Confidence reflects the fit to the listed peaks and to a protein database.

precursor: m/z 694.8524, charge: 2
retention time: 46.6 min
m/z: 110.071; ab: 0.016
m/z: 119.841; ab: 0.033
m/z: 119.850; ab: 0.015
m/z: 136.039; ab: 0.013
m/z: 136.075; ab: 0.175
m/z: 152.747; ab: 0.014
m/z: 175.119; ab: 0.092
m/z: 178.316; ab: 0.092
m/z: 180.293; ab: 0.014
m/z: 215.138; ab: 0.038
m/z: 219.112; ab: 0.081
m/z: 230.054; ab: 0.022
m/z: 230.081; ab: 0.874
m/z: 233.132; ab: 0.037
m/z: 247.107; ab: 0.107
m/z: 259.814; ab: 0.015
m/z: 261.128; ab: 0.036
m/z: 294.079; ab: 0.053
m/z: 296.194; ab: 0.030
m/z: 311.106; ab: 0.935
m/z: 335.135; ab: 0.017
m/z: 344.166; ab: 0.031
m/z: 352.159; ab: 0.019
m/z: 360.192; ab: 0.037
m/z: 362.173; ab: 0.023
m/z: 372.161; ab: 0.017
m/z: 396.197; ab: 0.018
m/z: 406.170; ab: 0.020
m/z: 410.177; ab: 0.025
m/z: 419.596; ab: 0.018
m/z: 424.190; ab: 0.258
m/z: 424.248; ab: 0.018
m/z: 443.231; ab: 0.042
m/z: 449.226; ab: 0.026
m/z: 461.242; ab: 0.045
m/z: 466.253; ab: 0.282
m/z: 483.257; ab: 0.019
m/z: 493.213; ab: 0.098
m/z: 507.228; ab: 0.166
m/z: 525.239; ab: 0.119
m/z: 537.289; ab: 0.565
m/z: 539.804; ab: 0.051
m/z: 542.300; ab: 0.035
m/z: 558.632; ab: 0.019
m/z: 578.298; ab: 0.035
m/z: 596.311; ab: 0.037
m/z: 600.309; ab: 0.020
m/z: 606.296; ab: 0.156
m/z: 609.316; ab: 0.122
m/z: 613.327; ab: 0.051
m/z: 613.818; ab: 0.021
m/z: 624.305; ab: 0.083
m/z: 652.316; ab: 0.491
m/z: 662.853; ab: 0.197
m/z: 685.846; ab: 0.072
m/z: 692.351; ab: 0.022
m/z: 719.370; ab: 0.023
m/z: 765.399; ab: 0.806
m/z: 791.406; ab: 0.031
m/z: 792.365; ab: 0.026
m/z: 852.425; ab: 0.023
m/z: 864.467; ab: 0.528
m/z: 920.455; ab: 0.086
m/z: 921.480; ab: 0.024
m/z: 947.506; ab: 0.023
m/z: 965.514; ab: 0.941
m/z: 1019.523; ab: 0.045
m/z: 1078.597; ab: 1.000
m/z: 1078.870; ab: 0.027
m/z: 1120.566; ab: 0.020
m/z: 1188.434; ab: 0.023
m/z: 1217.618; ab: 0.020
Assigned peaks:
- y1, 175.119
- y4, 466.253
- y5, 537.289
- y6, 652.316
- y7, 765.399
- y8, 864.467
- y9, 965.514
- y9^2, 483.257
- y10, 1078.597
- y10^2, 539.804
- y11^2, 613.327
- b2, 311.106
- b3, 424.190
- b4, 525.239
- b5, 624.305
- b7, 852.425
- y4-NH3, 449.226
- y9-H2O, 947.506
- b2-CH4SO, 247.107
- b3-CH4SO, 360.192
- b4-CH4SO, 461.242
- b4-H2O, 507.228
- b5-H2O, 606.296
- a3, 396.197
- a5, 596.311
- prec-CH4SO^2, 662.853
- prec-H2O^2, 685.846
- IT internal, 215.138
- M(ox)I-CO internal, 233.132
- M(ox)I internal, 261.128
- M(ox)IT-H2O internal, 344.166
- M(ox)IT internal, 362.173
- immonium H, 110.071
- immonium Y, 136.075
Plausible peptides:
  YM(ox)ITVIDAPGHR, probability 0.99
Modifications: oxidation on M2
Calculated monoisotopic mass: 1387.6918 Da
Matched intensity: 78%
Cleavages seen: 9 of 11
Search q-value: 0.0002
Order not fixed by the main ion series: P9-H11
Likely co-fragmented peptide: GNPTVEVDVTTEK [z=2] - y8 920.455, y9 1019.523, y10 1120.566, y11 1217.618

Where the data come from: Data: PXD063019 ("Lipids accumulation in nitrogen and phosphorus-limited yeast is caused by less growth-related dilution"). Species in the dataset: Yarrowia lipolytica and Rhodotorula toruloides. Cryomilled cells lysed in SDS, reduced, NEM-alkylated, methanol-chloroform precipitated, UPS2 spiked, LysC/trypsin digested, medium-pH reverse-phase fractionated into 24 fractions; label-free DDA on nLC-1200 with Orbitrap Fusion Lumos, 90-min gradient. Sample conditions: strain: IFO0880; material: cells; method: label-free data-dependent acquisition, Orbitrap Fusion Lumos. The peptides result from digestion with trypsin. Ions fragmented via HCD.